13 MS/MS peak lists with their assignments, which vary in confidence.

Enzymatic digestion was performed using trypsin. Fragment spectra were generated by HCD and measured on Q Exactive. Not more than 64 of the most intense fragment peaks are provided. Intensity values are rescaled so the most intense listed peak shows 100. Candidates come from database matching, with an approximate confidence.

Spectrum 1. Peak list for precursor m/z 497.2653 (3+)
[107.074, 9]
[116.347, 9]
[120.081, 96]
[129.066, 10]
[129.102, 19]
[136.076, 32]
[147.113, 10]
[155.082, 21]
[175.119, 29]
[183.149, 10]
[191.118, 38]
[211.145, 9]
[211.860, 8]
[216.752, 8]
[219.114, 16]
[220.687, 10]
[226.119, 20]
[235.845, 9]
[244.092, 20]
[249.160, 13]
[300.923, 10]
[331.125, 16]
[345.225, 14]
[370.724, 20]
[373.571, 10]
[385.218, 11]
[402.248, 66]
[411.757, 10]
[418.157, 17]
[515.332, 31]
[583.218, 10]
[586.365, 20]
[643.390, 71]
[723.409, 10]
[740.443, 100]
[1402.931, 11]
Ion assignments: 120.081 immonium F | 129.066 int. GA | 155.082 int. PG | 175.119 y1+ | 183.149 int. LP-CO | 191.118 a2+ | 211.145 int. LP | 219.114 b2+ | 226.119 int. PGA | 244.092 int. QD | 331.125 int. SQD | 345.225 y3+ | 370.724 y8++ | 385.218 y4-NH3+ | 402.248 y4+ | 418.157 int. SSQD | 515.332 y5+ | 586.365 y6+ | 643.390 y7+ | 723.409 y8-NH3+ | 740.443 y8+
Putative peptide: AFSSQDLPGAIGGIR isolated at M+1, 0.99
Matched intensity: 78%

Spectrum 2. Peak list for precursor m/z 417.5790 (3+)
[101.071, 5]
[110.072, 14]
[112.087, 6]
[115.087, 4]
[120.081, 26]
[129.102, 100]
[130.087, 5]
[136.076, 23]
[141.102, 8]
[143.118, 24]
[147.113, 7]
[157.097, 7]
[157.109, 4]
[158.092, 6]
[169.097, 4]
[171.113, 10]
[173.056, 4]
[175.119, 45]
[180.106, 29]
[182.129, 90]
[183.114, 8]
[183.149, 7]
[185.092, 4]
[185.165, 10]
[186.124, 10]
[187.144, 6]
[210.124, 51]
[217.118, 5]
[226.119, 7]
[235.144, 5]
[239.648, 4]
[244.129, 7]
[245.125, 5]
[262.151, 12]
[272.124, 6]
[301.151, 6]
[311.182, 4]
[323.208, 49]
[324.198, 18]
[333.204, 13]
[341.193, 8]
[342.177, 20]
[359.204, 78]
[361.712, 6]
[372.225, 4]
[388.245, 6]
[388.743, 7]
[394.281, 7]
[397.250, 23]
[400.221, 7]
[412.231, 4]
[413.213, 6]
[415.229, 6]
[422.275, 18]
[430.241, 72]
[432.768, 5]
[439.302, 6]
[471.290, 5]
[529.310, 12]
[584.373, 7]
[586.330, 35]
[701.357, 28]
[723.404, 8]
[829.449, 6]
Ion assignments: no ion series assigned
Putative peptide: unidentified

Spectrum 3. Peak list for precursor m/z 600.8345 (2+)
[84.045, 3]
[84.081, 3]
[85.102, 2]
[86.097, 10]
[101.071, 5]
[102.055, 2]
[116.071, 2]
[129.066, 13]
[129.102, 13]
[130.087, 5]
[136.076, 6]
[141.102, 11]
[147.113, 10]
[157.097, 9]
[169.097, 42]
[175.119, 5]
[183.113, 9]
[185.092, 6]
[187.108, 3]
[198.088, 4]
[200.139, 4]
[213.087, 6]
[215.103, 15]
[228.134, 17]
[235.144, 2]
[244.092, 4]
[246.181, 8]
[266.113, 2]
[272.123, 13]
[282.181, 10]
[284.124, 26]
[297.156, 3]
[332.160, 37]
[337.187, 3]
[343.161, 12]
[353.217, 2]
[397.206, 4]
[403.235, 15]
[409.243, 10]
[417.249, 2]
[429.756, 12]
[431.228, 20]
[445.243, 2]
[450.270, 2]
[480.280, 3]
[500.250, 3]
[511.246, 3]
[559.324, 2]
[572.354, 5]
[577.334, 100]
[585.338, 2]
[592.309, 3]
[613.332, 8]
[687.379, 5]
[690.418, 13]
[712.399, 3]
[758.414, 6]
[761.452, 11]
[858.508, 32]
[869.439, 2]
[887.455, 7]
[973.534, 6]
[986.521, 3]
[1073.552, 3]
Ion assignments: 84.081 immonium K-NH3 | 86.097 immonium L/I | 101.071 a2+ | 129.066 b2+ | 129.102 y1-H2O+ | 130.087 y1-NH3+ | 136.076 immonium Y | 141.102 int. PA-CO | 147.113 y1+ | 157.097 int. GV | 169.097 int. PA | 185.092 int. DP-CO | 187.108 int. VD-CO | 200.139 a3+ | 213.087 int. DP | 215.103 int. VD | 228.134 b3+ | 246.181 y2+ | 272.123 int. GVD | 282.181 int. PAI | 284.124 int. DPA | 332.160 int. PAY | 343.161 b4+ | 353.217 int. AIPA | 397.206 int. DPAI | 409.243 y3+ | 429.756 y8++ | 431.228 int. PAYV | 445.243 int. IPAY | 450.270 int. PAIPA | 480.280 y4+ | 511.246 b6+ | 577.334 y5+ | 613.332 int. PAIPAY | 690.418 y6+ | 761.452 y7+ | 858.508 y8+ | 973.534 y9+
Putative peptide: AGVDPAIPAYVK, 0.99
Matched intensity: 83%

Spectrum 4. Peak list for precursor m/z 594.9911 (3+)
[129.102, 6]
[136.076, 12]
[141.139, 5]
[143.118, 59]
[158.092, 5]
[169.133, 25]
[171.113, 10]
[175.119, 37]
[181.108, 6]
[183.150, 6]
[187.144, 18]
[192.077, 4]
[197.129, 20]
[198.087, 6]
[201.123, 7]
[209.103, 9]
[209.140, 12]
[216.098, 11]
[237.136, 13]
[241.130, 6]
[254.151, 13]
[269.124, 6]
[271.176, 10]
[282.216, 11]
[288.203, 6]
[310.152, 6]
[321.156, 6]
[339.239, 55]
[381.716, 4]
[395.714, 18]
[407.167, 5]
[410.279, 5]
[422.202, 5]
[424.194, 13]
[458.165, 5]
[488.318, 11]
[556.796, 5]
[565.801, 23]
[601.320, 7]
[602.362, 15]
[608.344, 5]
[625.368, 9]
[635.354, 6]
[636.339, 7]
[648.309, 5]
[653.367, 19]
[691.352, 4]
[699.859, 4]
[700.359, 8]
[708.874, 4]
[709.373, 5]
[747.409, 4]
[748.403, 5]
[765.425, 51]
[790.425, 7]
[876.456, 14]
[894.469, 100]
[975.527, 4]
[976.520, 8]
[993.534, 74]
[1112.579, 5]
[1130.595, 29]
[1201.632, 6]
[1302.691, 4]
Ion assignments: 136.076 immonium Y | 143.118 a2+ | 158.092 y1-NH3+ | 171.113 b2+ | 175.119 y1+ | 181.108 int. AH-CO | 198.087 int. NT(-18.01) | 201.123 int. SL | 209.103 int. AH | 209.140 int. HV-CO | 237.136 int. HV | 254.151 b3-H2O+ | 269.124 int. NT(-18.01)A | 271.176 y2-NH3+ | 288.203 y2+ | 395.714 b8++ | 488.318 y4+ | 556.796 y9-H2O++ | 565.801 y9++ | 601.320 y10++ | 602.362 y5+ | 625.368 a7+ | 635.354 b7-H2O+ | 636.339 b7-NH3+ | 653.367 b7+ | 691.352 y12-NH3++ | 699.859 y12++ | 747.409 y6-H2O+ | 748.403 y6-NH3+ | 765.425 y6+ | 790.425 b8+ | 876.456 y7-H2O+ | 894.469 y7+ | 975.527 y8-H2O+ | 993.534 y8+ | 1112.579 y9-H2O+ | 1130.595 y9+ | 1201.632 y10+
Putative peptide: GITINT(-18.01)AHVEYNSLIR, 0.60 or GIT(-18.01)INTAHVEYNSLIR, 0.25

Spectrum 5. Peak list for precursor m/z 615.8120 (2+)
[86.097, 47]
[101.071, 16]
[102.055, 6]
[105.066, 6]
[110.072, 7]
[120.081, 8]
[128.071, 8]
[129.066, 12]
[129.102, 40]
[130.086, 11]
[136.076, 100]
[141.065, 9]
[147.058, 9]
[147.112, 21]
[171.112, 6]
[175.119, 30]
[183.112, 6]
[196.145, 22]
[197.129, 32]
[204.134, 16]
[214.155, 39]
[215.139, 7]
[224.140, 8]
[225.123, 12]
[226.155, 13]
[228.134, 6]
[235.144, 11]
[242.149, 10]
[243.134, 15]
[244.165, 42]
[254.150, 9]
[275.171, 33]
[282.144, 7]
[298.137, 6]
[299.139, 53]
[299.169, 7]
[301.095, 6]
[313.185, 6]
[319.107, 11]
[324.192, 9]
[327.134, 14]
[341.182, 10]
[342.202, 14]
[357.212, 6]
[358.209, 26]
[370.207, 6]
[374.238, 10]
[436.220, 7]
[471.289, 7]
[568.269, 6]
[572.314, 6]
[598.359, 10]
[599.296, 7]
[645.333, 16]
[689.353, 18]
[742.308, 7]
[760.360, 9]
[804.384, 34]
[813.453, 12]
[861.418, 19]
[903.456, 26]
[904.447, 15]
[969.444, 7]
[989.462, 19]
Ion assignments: 86.097 immonium L/I | 101.071 a1+ | 129.102 y1-H2O+ | 130.086 y1-NH3+ | 147.112 y1+ | 214.155 a2+ | 224.140 b2-H2O+ | 225.123 b2-NH3+ | 226.155 y2-H2O+ | 242.149 b2+ | 244.165 y2+ | 282.144 b3-NH3+ | 299.169 b3+ | 341.182 y3-NH3+ | 358.209 y3+ | 370.207 b4+ | 471.289 y4+ | 568.269 b6-H2O+ | 645.333 y5+ | 742.308 b7-H2O+ | 760.360 y6+ | 861.418 y7+ | 969.444 b9-H2O+ | 989.462 y9+
Putative peptide: QLGATDC(+71.04)INPK, 0.90
Matched intensity: 39%

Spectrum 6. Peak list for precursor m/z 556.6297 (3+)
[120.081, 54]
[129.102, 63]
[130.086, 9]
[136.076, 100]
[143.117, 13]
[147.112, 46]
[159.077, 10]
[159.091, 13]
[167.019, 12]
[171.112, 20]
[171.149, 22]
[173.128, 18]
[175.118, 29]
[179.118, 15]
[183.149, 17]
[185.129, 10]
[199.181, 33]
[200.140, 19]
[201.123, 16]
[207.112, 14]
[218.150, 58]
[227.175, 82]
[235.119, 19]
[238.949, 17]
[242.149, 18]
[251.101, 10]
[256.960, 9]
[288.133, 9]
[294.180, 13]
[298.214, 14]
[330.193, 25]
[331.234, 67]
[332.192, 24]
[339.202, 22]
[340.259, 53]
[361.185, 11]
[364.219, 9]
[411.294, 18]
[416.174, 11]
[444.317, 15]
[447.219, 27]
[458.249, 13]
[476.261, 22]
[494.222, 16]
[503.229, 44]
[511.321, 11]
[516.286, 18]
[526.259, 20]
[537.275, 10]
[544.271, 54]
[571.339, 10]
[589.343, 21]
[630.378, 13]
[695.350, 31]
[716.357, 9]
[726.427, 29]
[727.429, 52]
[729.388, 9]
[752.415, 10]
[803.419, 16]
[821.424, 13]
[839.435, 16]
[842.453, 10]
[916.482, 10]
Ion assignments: 129.102 y1-H2O+ | 130.086 y1-NH3+ | 136.076 immonium Y | 147.112 y1+ | 235.119 b2+ | 330.193 b3-H2O+ | 332.192 y3+ | 339.202 int. PLQ | 447.219 y4+ | 458.249 b4-H2O+ | 476.261 b4+ | 544.271 y5+ | 571.339 b5-H2O+ | 589.343 b5+ | 716.357 y7+ | 752.415 b6+ | 821.424 b7-H2O+ | 839.435 b7+
Putative peptide: HPLQLYSLATPN(+0.98)GQK, 0.99
Matched intensity: 33%

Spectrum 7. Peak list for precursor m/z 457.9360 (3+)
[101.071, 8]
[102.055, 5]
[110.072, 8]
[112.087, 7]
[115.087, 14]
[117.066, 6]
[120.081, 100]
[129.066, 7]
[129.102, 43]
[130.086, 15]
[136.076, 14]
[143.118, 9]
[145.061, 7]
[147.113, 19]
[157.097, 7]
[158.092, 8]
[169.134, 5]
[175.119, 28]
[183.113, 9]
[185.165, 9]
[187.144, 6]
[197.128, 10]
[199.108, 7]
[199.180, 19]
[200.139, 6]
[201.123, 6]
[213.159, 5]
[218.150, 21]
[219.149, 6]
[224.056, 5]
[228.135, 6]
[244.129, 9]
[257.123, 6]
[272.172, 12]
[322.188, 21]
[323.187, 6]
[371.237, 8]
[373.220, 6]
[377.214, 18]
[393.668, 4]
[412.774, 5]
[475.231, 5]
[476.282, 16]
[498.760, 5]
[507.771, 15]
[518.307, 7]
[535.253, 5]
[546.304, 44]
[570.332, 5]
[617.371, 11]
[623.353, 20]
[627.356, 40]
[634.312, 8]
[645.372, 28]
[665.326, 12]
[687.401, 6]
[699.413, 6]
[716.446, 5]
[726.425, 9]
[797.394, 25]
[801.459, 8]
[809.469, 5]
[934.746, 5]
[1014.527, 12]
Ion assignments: 101.071 immonium Q | 102.055 immonium E | 112.087 immonium R-NH3 | 120.081 immonium F | 158.092 y1-NH3+ | 175.119 y1+ | 228.135 int. VGA | 257.123 int. GAQ | 272.172 y2+ | 323.187 b5++ | 371.237 y3+ | 518.307 a4+ | 546.304 b4+ | 570.332 y5+ | 627.356 y6+ | 645.372 b5+ | 726.425 y7+ | 801.459 b7+
Putative peptide: RLFEVVGAQVPR isolated at M+1, 0.99
Matched intensity: 41%

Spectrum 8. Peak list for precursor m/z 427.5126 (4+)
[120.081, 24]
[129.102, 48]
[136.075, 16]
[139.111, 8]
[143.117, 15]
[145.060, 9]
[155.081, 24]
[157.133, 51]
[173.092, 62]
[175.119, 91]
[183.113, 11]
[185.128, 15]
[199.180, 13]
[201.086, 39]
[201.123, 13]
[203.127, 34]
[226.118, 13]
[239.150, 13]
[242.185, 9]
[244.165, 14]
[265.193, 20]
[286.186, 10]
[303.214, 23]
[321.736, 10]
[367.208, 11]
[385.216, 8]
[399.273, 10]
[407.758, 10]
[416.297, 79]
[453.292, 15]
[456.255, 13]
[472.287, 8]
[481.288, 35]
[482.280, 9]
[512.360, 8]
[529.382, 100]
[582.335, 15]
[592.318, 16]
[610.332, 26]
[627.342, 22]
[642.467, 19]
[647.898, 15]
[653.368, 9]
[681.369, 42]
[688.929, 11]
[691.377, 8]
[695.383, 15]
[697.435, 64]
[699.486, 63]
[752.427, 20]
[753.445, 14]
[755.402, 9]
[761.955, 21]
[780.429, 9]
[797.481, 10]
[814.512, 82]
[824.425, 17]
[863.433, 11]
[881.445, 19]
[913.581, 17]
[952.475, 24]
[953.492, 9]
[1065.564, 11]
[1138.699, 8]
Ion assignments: 157.133 a2+ | 173.092 int. AE-CO | 175.119 y1+ | 185.128 b2+ | 201.086 int. AE | 226.118 int. PQ | 242.185 int. LK | 265.193 y4++ | 286.186 y2-NH3+ | 303.214 y2+ | 321.736 y5++ | 367.208 int. EVR-H2O | 385.216 int. EVR | 399.273 y3-NH3+ | 407.758 y7++ | 416.297 y3+ | 456.255 int. AEVR | 481.288 int. VRPQ | 512.360 y4-NH3+ | 529.382 y4+ | 642.467 y5+ | 647.898 y11++ | 697.435 y12++ | 699.486 y6+ | 753.445 y13-NH3++ | 761.955 y13++ | 797.481 y14++ | 814.512 y7+ | 913.581 y8+ | 1065.564 b10+ | 1138.699 y10+
Putative peptide: IAEVRPQVN(+0.98)GIILKR, 0.99
Matched intensity: 63%

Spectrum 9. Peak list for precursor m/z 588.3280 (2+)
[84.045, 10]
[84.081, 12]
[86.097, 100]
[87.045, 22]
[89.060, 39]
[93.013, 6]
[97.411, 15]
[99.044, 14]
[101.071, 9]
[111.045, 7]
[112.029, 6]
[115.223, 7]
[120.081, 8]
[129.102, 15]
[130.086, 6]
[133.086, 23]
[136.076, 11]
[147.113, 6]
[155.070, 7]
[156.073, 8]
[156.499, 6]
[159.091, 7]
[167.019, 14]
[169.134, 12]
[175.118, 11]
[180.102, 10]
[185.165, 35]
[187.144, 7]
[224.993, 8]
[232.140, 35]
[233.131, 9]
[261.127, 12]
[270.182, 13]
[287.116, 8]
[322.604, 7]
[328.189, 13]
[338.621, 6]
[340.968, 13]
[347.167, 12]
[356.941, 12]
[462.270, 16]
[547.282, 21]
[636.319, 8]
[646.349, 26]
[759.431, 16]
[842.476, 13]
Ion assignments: 86.097 immonium L/I | 129.102 a2+ | 175.118 y1+ | 232.140 y2+ | 270.182 b3+ | 347.167 y3+ | 547.282 y5+ | 646.349 y6+ | 759.431 y7+ | 842.476 y8-CH4SO+
Putative peptide: GVLM(+15.99)LVSIN(+0.98)GR, 0.99
Matched intensity: 38%

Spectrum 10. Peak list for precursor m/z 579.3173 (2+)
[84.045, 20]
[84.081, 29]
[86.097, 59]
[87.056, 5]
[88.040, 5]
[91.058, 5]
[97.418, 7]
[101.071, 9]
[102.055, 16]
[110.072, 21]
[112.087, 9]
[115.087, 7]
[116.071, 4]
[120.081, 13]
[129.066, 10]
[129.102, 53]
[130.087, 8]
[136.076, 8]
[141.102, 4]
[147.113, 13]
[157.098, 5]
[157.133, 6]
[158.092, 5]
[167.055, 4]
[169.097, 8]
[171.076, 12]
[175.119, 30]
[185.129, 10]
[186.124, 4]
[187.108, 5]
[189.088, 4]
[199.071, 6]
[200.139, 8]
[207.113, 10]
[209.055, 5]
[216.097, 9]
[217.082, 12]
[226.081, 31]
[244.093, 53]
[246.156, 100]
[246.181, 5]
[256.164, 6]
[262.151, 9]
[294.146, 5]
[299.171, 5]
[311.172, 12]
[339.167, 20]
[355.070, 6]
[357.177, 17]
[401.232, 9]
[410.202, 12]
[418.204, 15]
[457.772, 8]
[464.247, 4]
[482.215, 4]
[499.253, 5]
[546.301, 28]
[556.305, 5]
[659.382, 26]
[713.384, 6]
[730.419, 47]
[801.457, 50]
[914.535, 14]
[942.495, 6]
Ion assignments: no ion series assigned
Putative peptide: no reliable match

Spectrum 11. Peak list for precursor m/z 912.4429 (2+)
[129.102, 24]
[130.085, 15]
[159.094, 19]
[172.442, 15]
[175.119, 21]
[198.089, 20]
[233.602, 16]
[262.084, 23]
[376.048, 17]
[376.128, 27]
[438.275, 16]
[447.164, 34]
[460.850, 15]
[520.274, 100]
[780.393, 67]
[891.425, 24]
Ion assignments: 129.102 y1-H2O+ | 130.085 y1-NH3+ | 262.084 b2+ | 376.128 b3+ | 447.164 b4+ | 520.274 y4+ | 780.393 y6+ | 891.425 y7-NH3+
Putative peptide: M(+15.99)NNALNQLQPYPFEK isolated at M+1, 0.90
Matched intensity: 69%

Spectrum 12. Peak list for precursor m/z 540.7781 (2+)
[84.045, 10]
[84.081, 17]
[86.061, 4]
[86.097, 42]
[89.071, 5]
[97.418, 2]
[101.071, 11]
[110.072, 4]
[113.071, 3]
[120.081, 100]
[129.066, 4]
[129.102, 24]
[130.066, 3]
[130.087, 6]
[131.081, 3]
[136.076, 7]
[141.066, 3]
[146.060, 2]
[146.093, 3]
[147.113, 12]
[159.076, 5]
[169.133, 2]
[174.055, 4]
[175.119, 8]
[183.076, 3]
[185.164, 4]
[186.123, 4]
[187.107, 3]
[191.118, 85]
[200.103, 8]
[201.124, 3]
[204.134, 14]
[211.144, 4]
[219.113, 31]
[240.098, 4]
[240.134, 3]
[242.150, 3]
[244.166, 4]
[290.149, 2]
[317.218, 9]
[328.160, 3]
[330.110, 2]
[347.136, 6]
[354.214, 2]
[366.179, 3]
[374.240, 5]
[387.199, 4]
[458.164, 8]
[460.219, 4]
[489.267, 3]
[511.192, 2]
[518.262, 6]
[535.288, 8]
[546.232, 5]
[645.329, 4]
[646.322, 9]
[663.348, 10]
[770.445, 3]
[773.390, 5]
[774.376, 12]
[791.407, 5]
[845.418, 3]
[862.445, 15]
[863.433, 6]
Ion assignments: 84.045 immonium Q-NH3 | 84.081 immonium K-NH3 | 86.097 immonium L/I | 101.071 immonium Q | 120.081 immonium F | 129.102 y1-H2O+ | 130.087 y1-NH3+ | 147.113 y1+ | 186.123 y2-H2O+ | 187.107 y2-NH3+ | 191.118 a2+ | 200.103 int. AQ | 204.134 y2+ | 219.113 b2+ | 290.149 b3+ | 317.218 y3+ | 328.160 int. AQQ | 347.136 int. QW(+31.99) | 460.219 int. QW(+31.99)L | 518.262 y4-NH3+ | 535.288 y4+ | 546.232 int. AQQW(+31.99) | 646.322 y5-NH3+ | 663.348 y5+ | 774.376 y6-NH3+ | 791.407 y6+ | 845.418 y7-NH3+ | 862.445 y7+
Putative peptide: AFAQQW(+31.99)LGK, 0.90
Matched intensity: 77%

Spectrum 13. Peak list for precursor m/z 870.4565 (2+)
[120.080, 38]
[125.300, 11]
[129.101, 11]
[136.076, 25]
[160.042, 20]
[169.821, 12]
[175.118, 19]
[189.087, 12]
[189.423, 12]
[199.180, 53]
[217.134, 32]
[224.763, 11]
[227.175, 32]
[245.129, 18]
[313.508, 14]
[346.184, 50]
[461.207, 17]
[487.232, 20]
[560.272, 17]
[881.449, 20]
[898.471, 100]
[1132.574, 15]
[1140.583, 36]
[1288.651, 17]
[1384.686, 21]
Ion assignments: 120.080 immonium F | 175.118 y1+ | 199.180 a2+ | 217.134 int. PF-CO | 227.175 b2+ | 245.129 int. PF | 346.184 y3+ | 461.207 y4+ | 487.232 int. PFGGQ | 560.272 y5+ | 881.449 y8-NH3+ | 898.471 y8+ | 1140.583 y11+ | 1384.686 y13+
Putative peptide: LLEPFGGQPQLVDGNR, 0.99
Matched intensity: 74%